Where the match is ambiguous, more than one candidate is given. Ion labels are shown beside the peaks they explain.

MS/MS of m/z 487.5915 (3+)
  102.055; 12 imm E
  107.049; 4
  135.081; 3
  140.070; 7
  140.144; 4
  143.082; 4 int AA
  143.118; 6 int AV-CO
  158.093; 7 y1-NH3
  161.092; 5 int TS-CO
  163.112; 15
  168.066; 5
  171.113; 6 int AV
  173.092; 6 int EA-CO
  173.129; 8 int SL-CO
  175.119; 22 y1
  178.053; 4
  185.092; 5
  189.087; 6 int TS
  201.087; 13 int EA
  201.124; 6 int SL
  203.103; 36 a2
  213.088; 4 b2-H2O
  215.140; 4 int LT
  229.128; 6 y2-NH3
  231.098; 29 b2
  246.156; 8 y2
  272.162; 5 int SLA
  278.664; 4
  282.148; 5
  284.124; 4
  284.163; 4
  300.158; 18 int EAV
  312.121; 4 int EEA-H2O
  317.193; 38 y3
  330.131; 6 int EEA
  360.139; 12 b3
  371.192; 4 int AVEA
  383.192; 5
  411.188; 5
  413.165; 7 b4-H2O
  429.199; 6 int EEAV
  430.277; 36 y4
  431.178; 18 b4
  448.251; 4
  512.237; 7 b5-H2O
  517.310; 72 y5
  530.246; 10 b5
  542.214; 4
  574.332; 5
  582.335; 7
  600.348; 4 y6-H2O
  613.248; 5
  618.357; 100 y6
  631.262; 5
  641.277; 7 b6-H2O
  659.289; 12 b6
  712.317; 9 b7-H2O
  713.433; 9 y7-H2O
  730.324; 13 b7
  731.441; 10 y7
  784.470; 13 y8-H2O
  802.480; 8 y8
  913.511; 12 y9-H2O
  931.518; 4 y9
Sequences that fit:
1. TEEAVEALTSLAAR (confident, 99%)
PTMs: none; Formula: C61H105N17O24; Calculated mass: 1459.7518 Da; Cleavages seen: 12 of 13; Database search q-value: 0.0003; Neutral mass: 1459.753 Da

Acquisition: The sample was digested using trypsin. Spectra from Q Exactive, fragmentation method HCD.